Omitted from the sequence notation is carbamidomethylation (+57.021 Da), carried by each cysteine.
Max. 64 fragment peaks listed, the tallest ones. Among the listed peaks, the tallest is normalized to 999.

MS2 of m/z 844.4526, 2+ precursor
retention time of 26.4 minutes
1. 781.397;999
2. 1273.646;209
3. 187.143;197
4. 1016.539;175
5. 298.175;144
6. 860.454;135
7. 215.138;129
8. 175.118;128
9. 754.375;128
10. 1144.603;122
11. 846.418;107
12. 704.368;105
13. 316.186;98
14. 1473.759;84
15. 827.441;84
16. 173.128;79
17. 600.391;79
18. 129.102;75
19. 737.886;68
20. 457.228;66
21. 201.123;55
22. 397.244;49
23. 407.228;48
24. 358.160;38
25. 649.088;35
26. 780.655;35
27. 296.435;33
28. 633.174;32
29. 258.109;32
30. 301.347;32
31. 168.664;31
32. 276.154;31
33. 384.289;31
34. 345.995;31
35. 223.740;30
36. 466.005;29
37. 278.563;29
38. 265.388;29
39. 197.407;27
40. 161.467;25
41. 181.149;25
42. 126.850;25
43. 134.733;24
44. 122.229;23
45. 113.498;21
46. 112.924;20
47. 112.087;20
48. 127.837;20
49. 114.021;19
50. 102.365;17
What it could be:
  TITVEQGVGVGETNRK [probable, 90%]
Modified residues: none
Theoretical neutral mass: 1686.8901 Da
Precursor error: +0.3 ppm
Cleavages seen: 7 of 15
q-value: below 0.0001
Precursor neutral mass: 1686.891 Da
Annotation:
112.087,imm(R-NH3)
129.102,y1-H2O
187.143,a2
215.138,b2
298.175,b3-H2O
316.186,b3
397.244,b4-H2O
704.368,y6
860.454,y8
1016.539,y10
1144.603,y11
1273.646,y12
1473.759,y14

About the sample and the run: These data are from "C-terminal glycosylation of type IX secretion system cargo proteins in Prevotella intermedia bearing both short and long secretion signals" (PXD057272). The specimen is from Prevotella intermedia ATCC 25611 = DSM 20706. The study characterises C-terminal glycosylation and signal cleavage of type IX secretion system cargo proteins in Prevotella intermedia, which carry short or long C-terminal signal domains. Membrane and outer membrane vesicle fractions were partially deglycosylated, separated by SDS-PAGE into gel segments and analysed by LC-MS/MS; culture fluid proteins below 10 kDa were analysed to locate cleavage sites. The sample: strain: ATCC 25611; medium: brain-heart infusion and tryptic soy broth with hemin, vitamin K and cysteine; time: 24 h growth. The protein sample was treated with trypsin for digestion. These spectra were measured on Orbitrap Fusion Lumos.